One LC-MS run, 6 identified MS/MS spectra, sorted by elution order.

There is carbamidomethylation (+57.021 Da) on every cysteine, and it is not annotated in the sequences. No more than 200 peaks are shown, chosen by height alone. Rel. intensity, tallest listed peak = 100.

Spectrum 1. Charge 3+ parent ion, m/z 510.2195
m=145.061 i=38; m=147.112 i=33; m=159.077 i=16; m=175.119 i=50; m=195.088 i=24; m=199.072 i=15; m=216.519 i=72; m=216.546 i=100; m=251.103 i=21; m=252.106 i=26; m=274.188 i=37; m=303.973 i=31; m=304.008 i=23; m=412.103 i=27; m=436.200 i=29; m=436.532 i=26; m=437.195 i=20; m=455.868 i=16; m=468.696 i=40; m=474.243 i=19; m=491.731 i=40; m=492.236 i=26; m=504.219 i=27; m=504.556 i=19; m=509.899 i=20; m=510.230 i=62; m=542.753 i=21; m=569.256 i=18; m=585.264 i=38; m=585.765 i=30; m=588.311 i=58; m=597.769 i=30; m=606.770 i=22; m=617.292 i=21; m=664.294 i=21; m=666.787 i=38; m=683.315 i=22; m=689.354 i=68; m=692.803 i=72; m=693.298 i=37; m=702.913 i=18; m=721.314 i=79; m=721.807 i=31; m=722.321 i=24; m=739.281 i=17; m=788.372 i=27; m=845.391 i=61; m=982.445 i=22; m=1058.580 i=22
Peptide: SGGDETHGPCQEVR
Confidence: 99%
Peak assignments: 175.119 y(1), 274.188 y(2), 788.372 y(6), 845.391 y(7), 982.445 y(8), 491.731 y(8) 2+, 606.770 y(10) 2+, 664.294 y(11) 2+, 692.803 y(12) 2+, 721.314 y(13) 2+, 145.061 b(2), 597.769 y(10)-H2O 2+, 504.219 precursor-H2O 3+, 492.236 y(8) 2+ isotope, 504.556 precursor-H2O 3+ isotope

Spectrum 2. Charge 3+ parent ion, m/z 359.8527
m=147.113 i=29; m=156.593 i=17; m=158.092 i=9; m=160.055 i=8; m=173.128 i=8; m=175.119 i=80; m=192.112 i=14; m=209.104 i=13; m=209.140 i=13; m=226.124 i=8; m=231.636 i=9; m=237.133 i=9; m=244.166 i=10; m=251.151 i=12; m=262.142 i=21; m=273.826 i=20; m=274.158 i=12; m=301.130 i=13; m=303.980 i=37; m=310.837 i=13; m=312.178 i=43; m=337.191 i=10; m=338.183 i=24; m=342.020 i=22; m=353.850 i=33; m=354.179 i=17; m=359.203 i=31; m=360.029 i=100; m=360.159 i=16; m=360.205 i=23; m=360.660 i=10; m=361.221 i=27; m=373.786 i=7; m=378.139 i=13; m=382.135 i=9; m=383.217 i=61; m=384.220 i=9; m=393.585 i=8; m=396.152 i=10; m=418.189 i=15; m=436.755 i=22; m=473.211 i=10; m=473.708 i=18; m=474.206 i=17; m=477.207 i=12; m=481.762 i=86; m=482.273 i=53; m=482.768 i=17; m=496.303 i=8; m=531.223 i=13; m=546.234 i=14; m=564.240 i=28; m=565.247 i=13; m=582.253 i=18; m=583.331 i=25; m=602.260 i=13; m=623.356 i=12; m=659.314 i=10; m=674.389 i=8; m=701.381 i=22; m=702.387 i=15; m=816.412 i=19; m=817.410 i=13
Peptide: EEHVSLAHR
Confidence: 99%
Peak assignments: 175.119 y(1), 312.178 y(2), 156.593 y(2) 2+, 383.217 y(3), 192.112 y(3) 2+, 496.303 y(4), 583.331 y(5), 273.826 y(7) 3+, 396.152 b(3), 582.253 b(5), 158.092 y(1)-NH3, 378.139 b(3)-H2O, 477.207 b(4)-H2O, 564.240 b(5)-H2O, 353.850 precursor-H2O 3+, 354.179 precursor-NH3 3+, 274.158 y(7) 3+ isotope, 384.220 y(3) isotope, 565.247 b(5)-H2O isotope

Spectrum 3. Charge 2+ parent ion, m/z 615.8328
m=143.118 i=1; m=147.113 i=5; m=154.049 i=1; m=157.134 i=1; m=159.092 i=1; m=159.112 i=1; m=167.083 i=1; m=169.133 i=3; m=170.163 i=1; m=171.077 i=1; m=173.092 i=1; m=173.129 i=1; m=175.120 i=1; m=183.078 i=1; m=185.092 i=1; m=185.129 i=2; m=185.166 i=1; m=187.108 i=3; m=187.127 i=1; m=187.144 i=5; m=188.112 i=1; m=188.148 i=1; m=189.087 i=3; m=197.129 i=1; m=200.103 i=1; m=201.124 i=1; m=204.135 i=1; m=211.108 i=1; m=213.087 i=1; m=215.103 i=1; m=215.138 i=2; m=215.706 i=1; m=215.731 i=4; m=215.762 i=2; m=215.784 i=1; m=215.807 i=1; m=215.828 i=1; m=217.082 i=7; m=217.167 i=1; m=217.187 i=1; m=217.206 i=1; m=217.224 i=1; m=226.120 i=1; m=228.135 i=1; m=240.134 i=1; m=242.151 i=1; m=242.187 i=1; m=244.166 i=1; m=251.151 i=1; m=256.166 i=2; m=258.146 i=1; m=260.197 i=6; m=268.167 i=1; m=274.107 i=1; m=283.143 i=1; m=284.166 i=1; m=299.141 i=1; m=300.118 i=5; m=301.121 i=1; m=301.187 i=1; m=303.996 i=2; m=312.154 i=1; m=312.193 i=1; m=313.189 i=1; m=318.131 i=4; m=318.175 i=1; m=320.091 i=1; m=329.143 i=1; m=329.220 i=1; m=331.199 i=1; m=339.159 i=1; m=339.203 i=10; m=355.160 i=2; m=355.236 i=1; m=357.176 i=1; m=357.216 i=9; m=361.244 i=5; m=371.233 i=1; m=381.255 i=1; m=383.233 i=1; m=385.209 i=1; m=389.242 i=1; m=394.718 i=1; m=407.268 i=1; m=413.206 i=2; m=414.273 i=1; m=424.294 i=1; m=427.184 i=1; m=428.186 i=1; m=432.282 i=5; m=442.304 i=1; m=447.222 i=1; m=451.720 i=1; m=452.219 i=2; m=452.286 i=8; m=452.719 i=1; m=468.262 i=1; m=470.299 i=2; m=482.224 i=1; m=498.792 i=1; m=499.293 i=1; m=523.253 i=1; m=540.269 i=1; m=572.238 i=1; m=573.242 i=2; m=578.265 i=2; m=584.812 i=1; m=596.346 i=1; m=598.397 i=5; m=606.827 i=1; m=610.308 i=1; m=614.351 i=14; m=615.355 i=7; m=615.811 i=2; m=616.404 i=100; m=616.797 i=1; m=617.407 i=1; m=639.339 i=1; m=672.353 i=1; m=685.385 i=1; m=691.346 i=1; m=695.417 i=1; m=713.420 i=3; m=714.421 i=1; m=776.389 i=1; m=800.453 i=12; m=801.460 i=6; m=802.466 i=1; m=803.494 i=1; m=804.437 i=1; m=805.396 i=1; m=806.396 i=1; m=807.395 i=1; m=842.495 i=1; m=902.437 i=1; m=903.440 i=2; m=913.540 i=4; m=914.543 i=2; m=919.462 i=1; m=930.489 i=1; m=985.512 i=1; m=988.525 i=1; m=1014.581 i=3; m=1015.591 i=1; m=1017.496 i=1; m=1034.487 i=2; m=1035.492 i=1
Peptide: SETISVPQEIK
Confidence: 99%
Peak assignments: 147.113 y(1), 260.197 y(2), 389.242 y(3), 713.420 y(6), 357.216 y(6) 2+, 800.453 y(7), 913.540 y(8), 1014.581 y(9), 217.082 b(2), 318.131 b(3), 242.187 y(2)-H2O, 371.233 y(3)-H2O, 596.346 y(5)-H2O, 695.417 y(6)-H2O, 498.792 y(9)-H2O 2+, 300.118 b(3)-H2O, 413.206 b(4)-H2O, 189.087 a(2), 606.827 precursor-H2O 2+, 355.160 internal PQE, 301.121 b(3)-H2O isotope, 499.293 y(9)-H2O 2+ isotope, 714.421 y(6) isotope, 801.460 y(7) isotope, 802.466 y(7) 2nd isotope, 914.543 y(8) isotope, 1015.591 y(9) isotope

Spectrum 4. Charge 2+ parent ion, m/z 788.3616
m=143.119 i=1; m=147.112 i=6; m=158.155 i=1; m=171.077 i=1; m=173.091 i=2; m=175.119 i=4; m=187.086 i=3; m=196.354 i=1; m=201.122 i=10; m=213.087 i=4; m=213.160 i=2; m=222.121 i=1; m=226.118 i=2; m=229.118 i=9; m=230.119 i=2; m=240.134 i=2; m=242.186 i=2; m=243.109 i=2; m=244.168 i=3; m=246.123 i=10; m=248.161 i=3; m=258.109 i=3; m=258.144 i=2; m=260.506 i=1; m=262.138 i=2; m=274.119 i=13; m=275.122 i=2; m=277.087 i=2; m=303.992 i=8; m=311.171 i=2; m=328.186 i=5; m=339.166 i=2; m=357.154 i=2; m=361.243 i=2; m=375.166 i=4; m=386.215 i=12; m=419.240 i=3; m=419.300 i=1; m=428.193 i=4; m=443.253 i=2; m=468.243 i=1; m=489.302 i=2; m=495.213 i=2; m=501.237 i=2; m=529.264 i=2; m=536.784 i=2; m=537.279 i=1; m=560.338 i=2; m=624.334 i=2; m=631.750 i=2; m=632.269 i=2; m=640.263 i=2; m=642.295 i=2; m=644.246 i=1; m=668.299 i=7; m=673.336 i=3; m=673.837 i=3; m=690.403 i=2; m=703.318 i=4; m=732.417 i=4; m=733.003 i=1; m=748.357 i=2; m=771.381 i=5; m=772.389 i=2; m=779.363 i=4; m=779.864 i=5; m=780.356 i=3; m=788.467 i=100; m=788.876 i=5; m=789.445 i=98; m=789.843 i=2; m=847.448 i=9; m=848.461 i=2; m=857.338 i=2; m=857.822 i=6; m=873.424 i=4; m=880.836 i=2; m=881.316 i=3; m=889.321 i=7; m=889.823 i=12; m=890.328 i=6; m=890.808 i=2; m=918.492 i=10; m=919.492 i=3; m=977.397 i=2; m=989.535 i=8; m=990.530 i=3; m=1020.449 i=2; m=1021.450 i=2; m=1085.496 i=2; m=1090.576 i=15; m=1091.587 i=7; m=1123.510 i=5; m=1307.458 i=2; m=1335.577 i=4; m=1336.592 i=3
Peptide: QNLAEM[Oxidation]GLAMDPNR
Confidence: 90%
Peak assignments: 175.119 y(1), 386.215 y(3), 501.237 y(4), 1020.449 y(9), 243.109 b(2), 703.318 b(6), 873.424 b(8), 339.166 b(3)-NH3, 779.363 precursor-H2O 2+, 779.864 precursor-NH3 2+, 1021.450 y(9) isotope

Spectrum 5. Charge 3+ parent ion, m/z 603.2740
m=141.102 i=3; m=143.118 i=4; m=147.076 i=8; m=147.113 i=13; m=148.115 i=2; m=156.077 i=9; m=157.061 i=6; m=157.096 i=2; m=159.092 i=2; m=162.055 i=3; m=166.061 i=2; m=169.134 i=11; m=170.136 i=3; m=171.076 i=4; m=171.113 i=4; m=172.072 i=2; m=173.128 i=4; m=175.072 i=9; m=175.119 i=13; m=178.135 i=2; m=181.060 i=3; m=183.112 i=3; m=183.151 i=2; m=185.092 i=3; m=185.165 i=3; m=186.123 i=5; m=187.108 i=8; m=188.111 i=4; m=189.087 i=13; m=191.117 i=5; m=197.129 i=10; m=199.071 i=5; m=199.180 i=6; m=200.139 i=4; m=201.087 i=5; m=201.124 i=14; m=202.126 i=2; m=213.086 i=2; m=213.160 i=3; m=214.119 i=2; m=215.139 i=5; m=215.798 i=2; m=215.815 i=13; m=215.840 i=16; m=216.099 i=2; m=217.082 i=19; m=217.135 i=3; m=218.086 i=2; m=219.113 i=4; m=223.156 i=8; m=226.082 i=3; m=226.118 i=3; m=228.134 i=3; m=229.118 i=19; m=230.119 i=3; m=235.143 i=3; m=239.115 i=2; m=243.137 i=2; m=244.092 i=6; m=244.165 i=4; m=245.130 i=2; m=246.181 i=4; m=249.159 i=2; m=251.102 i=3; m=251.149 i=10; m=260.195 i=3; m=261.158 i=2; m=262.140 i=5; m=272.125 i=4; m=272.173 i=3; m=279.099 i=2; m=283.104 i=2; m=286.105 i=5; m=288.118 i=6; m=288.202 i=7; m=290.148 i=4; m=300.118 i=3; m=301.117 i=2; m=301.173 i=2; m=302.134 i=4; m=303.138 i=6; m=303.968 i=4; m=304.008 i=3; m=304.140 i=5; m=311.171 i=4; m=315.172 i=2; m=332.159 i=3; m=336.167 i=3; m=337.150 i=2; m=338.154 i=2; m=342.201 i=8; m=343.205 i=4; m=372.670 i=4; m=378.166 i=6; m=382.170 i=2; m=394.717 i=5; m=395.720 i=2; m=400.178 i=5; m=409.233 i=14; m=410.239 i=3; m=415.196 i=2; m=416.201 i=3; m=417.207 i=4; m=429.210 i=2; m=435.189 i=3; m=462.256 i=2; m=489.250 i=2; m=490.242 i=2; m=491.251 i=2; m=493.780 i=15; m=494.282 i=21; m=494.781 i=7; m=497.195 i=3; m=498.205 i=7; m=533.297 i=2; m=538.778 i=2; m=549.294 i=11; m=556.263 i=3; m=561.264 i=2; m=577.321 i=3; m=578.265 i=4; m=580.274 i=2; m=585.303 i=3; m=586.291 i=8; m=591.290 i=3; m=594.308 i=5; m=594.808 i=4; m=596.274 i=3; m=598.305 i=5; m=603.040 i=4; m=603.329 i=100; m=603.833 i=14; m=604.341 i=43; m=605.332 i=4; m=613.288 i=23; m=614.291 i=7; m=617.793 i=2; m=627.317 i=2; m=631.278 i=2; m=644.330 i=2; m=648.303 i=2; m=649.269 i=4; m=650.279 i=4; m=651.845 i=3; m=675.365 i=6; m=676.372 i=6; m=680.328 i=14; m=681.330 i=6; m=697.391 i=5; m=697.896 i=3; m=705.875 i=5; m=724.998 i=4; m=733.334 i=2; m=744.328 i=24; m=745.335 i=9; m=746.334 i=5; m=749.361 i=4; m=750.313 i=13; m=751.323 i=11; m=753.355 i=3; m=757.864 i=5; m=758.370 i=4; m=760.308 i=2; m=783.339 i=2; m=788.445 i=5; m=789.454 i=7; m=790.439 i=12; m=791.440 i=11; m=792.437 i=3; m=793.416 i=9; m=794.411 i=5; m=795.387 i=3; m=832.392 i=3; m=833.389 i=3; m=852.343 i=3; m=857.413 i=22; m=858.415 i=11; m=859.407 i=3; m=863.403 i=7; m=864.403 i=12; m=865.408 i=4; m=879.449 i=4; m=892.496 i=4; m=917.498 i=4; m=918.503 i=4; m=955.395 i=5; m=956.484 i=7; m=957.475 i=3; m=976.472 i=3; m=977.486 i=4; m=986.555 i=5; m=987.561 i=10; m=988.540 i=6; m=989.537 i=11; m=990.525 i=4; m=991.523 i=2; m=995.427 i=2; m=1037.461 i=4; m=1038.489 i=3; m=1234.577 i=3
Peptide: SSENGVDYVIMGM[Oxidation]PHR
Confidence: 90%
Peak assignments: 175.119 y(1), 409.233 y(3), 556.263 y(4), 613.288 y(5), 744.328 y(6), 372.670 y(6) 2+, 857.413 y(7), 429.210 y(7) 2+, 956.484 y(8), 1234.577 y(10), 617.793 y(10) 2+, 175.072 b(2), 852.343 b(8), 549.294 y(5)-CH4SO, 680.328 y(6)-CH4SO, 793.416 y(7)-CH4SO, 157.061 b(2)-H2O, 286.105 b(3)-H2O, 147.076 a(2), 410.239 y(3) isotope, 614.291 y(5) isotope, 681.330 y(6)-CH4SO isotope, 745.335 y(6) isotope, 746.334 y(6) 2nd isotope, 858.415 y(7) isotope
Likely co-fragmented peptide: SEAELAAALSDK (2+), giving 147.113 y(1), 217.082 b(2), 262.140 y(2), 288.118 b(3), 462.256 y(4), 533.297 y(5), 675.365 y(7), 917.498 y(9), 988.540 y(10)

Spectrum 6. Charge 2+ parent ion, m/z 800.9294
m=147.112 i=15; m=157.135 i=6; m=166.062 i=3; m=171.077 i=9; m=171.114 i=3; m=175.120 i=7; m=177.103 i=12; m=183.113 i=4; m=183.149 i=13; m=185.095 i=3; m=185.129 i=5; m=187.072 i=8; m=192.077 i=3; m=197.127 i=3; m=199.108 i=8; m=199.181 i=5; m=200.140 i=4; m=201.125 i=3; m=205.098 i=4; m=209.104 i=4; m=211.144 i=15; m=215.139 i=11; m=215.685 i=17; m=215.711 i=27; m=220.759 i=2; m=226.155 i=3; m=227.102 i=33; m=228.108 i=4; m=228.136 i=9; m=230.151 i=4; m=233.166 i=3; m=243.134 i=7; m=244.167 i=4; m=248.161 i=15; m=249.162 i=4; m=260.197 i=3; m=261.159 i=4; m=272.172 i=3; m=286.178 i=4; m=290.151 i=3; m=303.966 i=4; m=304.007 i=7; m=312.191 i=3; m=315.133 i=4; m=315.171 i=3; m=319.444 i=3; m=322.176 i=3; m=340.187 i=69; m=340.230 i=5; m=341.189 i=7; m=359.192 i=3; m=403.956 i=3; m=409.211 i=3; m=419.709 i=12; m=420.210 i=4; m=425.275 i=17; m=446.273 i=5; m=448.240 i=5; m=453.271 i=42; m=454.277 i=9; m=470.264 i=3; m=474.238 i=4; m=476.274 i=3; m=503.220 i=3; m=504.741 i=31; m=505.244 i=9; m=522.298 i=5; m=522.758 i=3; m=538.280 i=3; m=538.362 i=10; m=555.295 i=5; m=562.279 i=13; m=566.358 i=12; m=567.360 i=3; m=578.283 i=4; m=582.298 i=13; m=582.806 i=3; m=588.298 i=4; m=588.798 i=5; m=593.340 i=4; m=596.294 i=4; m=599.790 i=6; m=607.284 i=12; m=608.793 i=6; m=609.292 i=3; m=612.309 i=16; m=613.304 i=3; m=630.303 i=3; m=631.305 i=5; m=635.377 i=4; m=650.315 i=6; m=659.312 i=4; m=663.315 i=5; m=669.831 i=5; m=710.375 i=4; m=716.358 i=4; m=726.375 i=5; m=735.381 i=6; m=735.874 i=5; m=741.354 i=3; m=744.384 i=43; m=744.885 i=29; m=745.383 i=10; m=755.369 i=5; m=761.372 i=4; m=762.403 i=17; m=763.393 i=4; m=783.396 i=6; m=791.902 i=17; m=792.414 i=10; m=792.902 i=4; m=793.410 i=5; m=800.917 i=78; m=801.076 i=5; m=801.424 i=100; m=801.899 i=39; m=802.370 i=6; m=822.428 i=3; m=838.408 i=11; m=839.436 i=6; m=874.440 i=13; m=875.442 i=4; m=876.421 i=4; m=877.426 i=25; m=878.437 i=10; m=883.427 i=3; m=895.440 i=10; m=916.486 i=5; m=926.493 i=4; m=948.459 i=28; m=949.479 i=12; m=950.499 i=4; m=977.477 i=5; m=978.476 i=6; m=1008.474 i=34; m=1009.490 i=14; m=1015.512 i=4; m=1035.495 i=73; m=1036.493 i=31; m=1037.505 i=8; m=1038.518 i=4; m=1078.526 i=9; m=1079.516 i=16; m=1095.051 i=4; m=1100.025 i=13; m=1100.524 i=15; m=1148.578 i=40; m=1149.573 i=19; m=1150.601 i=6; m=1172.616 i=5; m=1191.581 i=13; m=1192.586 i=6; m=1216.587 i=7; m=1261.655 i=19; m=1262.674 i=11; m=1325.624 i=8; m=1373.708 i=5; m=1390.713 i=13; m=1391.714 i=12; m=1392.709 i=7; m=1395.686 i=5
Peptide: IPELLSADSINAETK
Confidence: 99%
Peak assignments: 147.112 y(1), 248.161 y(2), 448.240 y(4), 562.279 y(5), 762.403 y(7), 877.426 y(8), 948.459 y(9), 1035.495 y(10), 1148.578 y(11), 1261.655 y(12), 1390.713 y(13), 744.384 y(14) 2+, 211.144 b(2), 340.187 b(3), 453.271 b(4), 566.358 b(5), 839.436 b(8), 926.493 b(9), 230.151 y(2)-H2O, 359.192 y(3)-H2O, 735.381 y(14)-H2O 2+, 322.176 b(3)-H2O, 635.377 b(6)-H2O, 183.149 a(2), 312.191 a(3), 425.275 a(4), 538.362 a(5), 792.414 precursor-NH3 2+, 183.113 internal LS-H2O, 187.072 internal AD, 199.108 internal PE-CO, 200.140 internal IN-CO, 201.125 internal LS, 215.139 internal EL-CO, 227.102 internal PE, 228.136 internal IN, 243.134 internal EL, 228.108 internal PE isotope, 249.162 y(2) isotope, 341.189 b(3) isotope, 454.277 b(4) isotope, 567.360 b(5) isotope, 744.885 y(14) 2+ isotope, 745.383 y(14) 2+ 2nd isotope, 878.437 y(8) isotope, 1036.493 y(10) isotope, 1037.505 y(10) 2nd isotope, 1038.518 y(10) 3rd isotope, 1149.573 y(11) isotope, 1391.714 y(13) isotope, 1392.709 y(13) 2nd isotope

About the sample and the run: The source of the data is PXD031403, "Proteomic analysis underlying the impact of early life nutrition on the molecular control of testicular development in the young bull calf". Taxonomy: Bos taurus. Conditions of this sample: material: testes parenchyma. Proteins were cut into peptides with trypsin. The measurements used Q Exactive as the mass spectrometer and HCD for fragmentation.